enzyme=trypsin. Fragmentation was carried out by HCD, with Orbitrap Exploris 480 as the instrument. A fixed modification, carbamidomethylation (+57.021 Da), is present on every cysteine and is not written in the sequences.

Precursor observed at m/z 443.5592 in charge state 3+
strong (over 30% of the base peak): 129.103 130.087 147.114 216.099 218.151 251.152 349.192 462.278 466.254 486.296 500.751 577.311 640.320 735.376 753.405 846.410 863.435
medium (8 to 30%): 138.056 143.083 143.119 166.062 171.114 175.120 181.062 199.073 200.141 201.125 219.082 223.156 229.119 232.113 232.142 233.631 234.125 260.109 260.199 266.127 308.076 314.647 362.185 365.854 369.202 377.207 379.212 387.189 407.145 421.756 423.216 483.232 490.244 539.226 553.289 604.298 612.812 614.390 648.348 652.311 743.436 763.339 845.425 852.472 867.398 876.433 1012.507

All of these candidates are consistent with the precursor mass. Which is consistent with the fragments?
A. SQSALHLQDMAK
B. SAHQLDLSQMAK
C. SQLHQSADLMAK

Candidate C: SQLHQSADLMAK.

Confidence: 0.99
Labelled peaks:
129.103	y1-H2O
130.087	y1-NH3
147.114	y1
199.073	b2-NH3
200.141	y2-H2O
201.125	y2-NH3
216.099	b2
218.151	y2
349.192	y3
379.212	internal QLH
387.189	internal SADL
423.216	y8-H2O++
462.278	y4
500.751	y9++
577.311	y5
612.812	y11-NH3++
648.348	y6
735.376	y7
845.425	y8-H2O
846.410	y8-NH3
863.435	y8
867.398	b8